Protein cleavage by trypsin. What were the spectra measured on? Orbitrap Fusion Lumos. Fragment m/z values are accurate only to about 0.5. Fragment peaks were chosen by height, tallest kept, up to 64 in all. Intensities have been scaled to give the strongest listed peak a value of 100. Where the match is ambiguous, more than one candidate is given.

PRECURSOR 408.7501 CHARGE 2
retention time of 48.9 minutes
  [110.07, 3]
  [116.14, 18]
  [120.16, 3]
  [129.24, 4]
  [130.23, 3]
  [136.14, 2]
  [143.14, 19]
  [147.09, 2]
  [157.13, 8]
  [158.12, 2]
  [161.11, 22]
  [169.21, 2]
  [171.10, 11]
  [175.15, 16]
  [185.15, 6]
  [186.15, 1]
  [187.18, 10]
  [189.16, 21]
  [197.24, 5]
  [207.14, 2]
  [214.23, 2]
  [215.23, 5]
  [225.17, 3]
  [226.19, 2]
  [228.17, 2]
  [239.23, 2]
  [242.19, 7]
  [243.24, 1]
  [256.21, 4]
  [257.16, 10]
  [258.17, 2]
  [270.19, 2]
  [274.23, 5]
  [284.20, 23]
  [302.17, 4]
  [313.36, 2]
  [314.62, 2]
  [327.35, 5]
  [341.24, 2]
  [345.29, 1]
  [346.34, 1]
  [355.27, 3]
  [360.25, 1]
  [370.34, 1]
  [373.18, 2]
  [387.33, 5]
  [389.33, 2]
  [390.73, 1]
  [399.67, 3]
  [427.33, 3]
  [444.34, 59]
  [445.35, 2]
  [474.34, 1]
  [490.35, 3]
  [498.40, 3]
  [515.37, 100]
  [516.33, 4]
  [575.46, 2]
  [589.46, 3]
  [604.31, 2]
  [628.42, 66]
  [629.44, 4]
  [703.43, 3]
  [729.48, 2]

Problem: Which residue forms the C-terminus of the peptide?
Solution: The residue is arginine (R).

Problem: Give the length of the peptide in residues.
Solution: Its length is 8 residues.

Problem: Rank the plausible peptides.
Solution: STLAGIVR, 0.99

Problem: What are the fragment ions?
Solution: {"157.13": "y1-H2O", "161.11": "a2", "171.10": "b2-H2O", "175.15": "y1", "189.16": "b2", "256.21": "y2-H2O", "257.16": "y2-NH3", "284.20": "b3-H2O", "302.17": "b3", "355.27": "b4-H2O", "387.33": "y3", "427.33": "y4-NH3", "444.34": "y4", "445.35": "y4 13C", "498.40": "y5-NH3", "515.37": "y5", "516.33": "y5 13C", "628.42": "y6", "629.44": "y6 13C", "729.48": "y7"}

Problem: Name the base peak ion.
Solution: You are looking at y5 at m/z 515.37, which corresponds to the last 5 residues (AGIVR), charge 1+.

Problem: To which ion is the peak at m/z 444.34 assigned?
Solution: That peak, m/z 444.34, is y4: the last 4 residues (GIVR), charge 1+.

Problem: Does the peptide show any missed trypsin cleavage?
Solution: No missed sites.

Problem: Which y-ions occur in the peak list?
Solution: y1, y3, y4, y5, y6 and y7.